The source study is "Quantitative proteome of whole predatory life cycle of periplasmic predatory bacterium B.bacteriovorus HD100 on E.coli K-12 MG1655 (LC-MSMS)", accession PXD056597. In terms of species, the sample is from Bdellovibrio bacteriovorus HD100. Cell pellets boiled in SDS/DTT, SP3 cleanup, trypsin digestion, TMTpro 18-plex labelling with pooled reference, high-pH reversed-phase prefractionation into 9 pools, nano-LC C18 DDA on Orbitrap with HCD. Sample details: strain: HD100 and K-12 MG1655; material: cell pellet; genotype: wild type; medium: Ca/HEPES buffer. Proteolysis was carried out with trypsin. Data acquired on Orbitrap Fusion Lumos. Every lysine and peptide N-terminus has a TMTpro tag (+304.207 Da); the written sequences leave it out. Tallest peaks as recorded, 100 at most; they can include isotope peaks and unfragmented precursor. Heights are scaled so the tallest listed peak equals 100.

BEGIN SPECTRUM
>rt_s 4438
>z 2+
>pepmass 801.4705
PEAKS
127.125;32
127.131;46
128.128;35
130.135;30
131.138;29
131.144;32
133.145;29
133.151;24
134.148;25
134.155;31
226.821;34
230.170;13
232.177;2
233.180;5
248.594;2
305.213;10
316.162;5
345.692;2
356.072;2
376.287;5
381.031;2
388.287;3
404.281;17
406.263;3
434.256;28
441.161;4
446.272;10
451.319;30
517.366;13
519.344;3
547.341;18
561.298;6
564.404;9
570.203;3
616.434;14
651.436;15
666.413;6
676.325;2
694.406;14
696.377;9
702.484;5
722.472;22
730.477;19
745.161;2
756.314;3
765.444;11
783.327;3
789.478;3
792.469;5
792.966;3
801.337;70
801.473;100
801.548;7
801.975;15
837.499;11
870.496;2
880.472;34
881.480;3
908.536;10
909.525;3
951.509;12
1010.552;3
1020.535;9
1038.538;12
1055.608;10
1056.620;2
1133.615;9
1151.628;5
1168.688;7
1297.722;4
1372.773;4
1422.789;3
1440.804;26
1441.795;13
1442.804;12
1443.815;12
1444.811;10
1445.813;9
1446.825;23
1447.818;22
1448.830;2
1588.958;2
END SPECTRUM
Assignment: ELFADASIK, probability 0.99
Modified residues: only the fixed ones | Elemental formula: C61[13C]14H122N12[15N]4O21 | Precursor mass error: -3.6 ppm | Matched intensity: 64% | Cleavages seen: 8 of 8 | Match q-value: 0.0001 | Protein: Superoxide dismutase (B9G79_07175, A0A1Z3N7C8) | Order not fixed by the main ion series: none
Ions assigned:
451.319: y1
564.404: y2
651.436: y3
722.472: y4
837.499: y5
908.536: y6
1055.608: y7
1168.688: y8
434.256: b1
547.341: b2
694.406: b3
765.444: b4
880.472: b5
951.509: b6
1038.538: b7
1151.628: b8
1020.535: b7-H2O
1133.615: b8-H2O
406.263: a1
519.344: a2
666.413: a3
1010.552: a7
792.469: prec-H2O²⁺
801.473: prec²⁺
305.213: cleaved tag
127.125: reporter ion
127.131: reporter ion
128.128: reporter ion
130.135: reporter ion
131.138: reporter ion
131.144: reporter ion
133.145: reporter ion
133.151: reporter ion
134.148: reporter ion
134.155: reporter ion
792.966: prec-H2O²⁺ iso1
801.975: prec²⁺ iso1
881.480: b5 iso1
1056.620: y7 iso1